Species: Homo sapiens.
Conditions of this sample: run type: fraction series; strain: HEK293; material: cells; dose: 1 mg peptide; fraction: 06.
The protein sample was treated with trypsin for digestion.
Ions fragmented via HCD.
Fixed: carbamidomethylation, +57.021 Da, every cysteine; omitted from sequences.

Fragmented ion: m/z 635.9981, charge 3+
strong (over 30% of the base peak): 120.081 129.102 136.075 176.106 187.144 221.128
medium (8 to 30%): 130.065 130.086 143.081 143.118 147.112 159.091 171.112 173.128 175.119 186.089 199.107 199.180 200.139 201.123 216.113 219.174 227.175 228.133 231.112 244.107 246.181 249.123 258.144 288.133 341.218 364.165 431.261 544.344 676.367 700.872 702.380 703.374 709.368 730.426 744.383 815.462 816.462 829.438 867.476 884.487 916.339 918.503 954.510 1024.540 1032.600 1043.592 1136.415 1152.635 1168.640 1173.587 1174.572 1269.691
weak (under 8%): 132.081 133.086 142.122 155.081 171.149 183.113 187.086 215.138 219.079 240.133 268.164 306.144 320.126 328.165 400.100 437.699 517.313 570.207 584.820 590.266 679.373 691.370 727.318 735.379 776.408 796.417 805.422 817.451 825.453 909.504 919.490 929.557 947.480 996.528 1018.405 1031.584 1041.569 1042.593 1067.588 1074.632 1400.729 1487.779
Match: FTGLSMTTISHWLANVK (very high, 99%)
PTMs: none
Precursor error: -4.9 ppm
Explained intensity: 39%
Observed mass: 1904.972 Da
Order not fixed by the main ion series: F1-T2, A14-N15
Marked peaks: 147.112 y1, 246.181 y2, 431.261 y4, 544.344 y5, 730.426 y6, 867.476 y7, 954.510 y8, 1067.588 y9, 1168.640 y10, 584.820 y10++, 1269.691 y11, 1400.729 y12, 700.872 y12++, 1487.779 y13, 744.383 y13++, 829.438 y15++, 249.123 b2, 306.144 b3, 129.102 y1-H2O, 130.086 y1-NH3, 735.379 y13-H2O++, 231.112 b2-H2O, 288.133 b3-H2O, 221.128 a2, 240.133 internal GLS-H2O, 258.144 internal GLS, 320.126 internal SMT, 120.081 immonium F, 159.091 immonium W